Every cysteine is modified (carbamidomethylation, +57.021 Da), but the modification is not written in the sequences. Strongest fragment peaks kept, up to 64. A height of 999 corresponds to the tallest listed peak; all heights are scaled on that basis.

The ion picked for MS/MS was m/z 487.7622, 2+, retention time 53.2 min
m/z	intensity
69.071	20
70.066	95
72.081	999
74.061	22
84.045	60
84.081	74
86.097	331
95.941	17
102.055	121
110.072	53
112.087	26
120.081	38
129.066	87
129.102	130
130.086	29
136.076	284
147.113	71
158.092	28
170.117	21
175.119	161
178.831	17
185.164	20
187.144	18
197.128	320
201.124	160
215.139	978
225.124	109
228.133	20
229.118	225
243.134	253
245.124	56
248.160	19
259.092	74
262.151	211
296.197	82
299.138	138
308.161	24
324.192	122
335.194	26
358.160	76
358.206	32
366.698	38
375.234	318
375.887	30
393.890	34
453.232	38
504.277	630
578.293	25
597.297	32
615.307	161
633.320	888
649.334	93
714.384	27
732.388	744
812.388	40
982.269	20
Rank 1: EIVEEISR, 99%
Mass error: +1.9 ppm | Explained intensity: 79% | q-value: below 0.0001 | Protein: FeS cluster formation protein (BATR1942_14250, A0ABM5M0W1) | Organism: Bacillus atrophaeus | Observed mass: 973.510 Da | Order not shown by the fragments: E1-I2
Marked peaks:
  72.08 V immonium
  84.05 E-H2O immonium
  86.10 L/I immonium
  102.06 a1+
  112.09 R-NH3 immonium
  158.09 y1-NH3+
  175.12 y1+
  201.12 internal IS
  215.14 a2+
  225.12 b2-H2O+
  229.12 internal VE
  243.13 b2+
  245.12 y2-NH3+
  259.09 internal EE
  262.15 y2+
  308.16 y5-H2O++
  324.19 b3-H2O+
  358.16 internal VEE
  358.21 y3-NH3+
  366.70 y6++
  375.23 y3+
  453.23 b4-H2O+
  504.28 y4+
  615.31 y5-H2O+
  633.32 y5+
  714.38 y6-H2O+
  732.39 y6+
Another precursor seems to contribute: YYAGWSTK (2+), giving y1+ 147.11, y2+ 248.16, y3+ 335.19, y5+ 578.29, y6+ 649.33, y7+ 812.39

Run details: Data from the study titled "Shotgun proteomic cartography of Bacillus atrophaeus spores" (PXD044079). This sample is of Bacillus atrophaeus ATCC 9372 origin. Recorded for this sample: strain: ATCC 9372; material: spores; extract: SDS-PAGE single band, trypsin digest. Proteins were cut into peptides with trypsin. Run on Q Exactive HF.